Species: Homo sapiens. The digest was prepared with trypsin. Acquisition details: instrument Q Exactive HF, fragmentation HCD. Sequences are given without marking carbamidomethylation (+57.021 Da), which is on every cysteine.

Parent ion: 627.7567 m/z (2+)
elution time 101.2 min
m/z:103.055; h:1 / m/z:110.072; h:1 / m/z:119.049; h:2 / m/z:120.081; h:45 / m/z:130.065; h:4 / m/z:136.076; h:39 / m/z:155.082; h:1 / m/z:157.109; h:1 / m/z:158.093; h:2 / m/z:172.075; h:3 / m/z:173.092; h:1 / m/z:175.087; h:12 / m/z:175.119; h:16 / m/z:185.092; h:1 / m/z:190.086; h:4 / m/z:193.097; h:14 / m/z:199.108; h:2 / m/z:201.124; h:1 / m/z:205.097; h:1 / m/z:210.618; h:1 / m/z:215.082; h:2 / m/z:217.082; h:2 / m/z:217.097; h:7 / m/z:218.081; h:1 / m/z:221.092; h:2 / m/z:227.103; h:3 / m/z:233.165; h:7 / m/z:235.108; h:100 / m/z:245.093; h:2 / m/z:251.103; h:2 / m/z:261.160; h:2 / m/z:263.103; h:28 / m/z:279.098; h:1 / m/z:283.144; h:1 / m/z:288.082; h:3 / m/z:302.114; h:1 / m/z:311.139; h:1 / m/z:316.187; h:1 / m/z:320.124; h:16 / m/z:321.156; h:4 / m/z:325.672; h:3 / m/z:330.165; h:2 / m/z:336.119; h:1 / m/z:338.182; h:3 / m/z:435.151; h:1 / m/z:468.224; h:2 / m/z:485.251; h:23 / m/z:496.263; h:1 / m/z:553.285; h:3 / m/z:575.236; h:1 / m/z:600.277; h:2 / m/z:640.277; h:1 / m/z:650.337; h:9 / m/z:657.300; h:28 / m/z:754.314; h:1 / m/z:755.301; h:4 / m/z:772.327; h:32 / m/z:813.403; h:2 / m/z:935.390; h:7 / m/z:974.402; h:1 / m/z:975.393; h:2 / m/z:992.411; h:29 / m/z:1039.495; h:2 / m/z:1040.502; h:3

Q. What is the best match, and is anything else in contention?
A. DFGYDGDFYR (99%)

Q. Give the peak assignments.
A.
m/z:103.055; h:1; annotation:? / m/z:110.072; h:1; annotation:? / m/z:119.049; h:2; annotation:? / m/z:120.081; h:45; annotation:imm. F / m/z:130.065; h:4; annotation:? / m/z:136.076; h:39; annotation:imm. Y / m/z:155.082; h:1; annotation:? / m/z:157.109; h:1; annotation:y1-H2O / m/z:158.093; h:2; annotation:y1-NH3 / m/z:172.075; h:3; annotation:? / m/z:173.092; h:1; annotation:? / m/z:175.087; h:12; annotation:? / m/z:175.119; h:16; annotation:y1 / m/z:185.092; h:1; annotation:? / m/z:190.086; h:4; annotation:? / m/z:193.097; h:14; annotation:internal-GY-CO / m/z:199.108; h:2; annotation:? / m/z:201.124; h:1; annotation:? / m/z:205.097; h:1; annotation:internal-FG / m/z:210.618; h:1; annotation:? / m/z:215.082; h:2; annotation:? / m/z:217.082; h:2; annotation:? / m/z:217.097; h:7; annotation:? / m/z:218.081; h:1; annotation:? / m/z:221.092; h:2; annotation:internal-GY / m/z:227.103; h:3; annotation:? / m/z:233.165; h:7; annotation:? / m/z:235.108; h:100; annotation:a2 / m/z:245.093; h:2; annotation:b2-H2O / m/z:251.103; h:2; annotation:internal-YD-CO / m/z:261.160; h:2; annotation:? / m/z:263.103; h:28; annotation:b2 / m/z:279.098; h:1; annotation:internal-YD / m/z:283.144; h:1; annotation:internal-FY-CO / m/z:288.082; h:3; annotation:internal-DGD / m/z:302.114; h:1; annotation:b3-H2O / m/z:311.139; h:1; annotation:internal-FY / m/z:316.187; h:1; annotation:? / m/z:320.124; h:16; annotation:b3 / m/z:321.156; h:4; annotation:y2-NH3 / m/z:325.672; h:3; annotation:? / m/z:330.165; h:2; annotation:? / m/z:336.119; h:1; annotation:internal-GYD / m/z:338.182; h:3; annotation:y2 / m/z:435.151; h:1; annotation:internal-DGDF / m/z:468.224; h:2; annotation:y3-NH3 / m/z:485.251; h:23; annotation:y3 / m/z:496.263; h:1; annotation:? / m/z:553.285; h:3; annotation:? / m/z:575.236; h:1; annotation:? / m/z:600.277; h:2; annotation:y4 / m/z:640.277; h:1; annotation:y5-NH3 / m/z:650.337; h:9; annotation:? / m/z:657.300; h:28; annotation:y5 / m/z:754.314; h:1; annotation:y6-H2O / m/z:755.301; h:4; annotation:y6-NH3 / m/z:772.327; h:32; annotation:y6 / m/z:813.403; h:2; annotation:? / m/z:935.390; h:7; annotation:y7 / m/z:974.402; h:1; annotation:y8-H2O / m/z:975.393; h:2; annotation:y8-NH3 / m/z:992.411; h:29; annotation:y8 / m/z:1039.495; h:2; annotation:? / m/z:1040.502; h:3; annotation:?

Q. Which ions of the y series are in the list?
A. y1, y2, y3, y4, y5, y6, y7 and y8.

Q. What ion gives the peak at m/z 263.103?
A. The ion at m/z 263.103 is b2, corresponding to the first 2 residues (DF), charge 1+.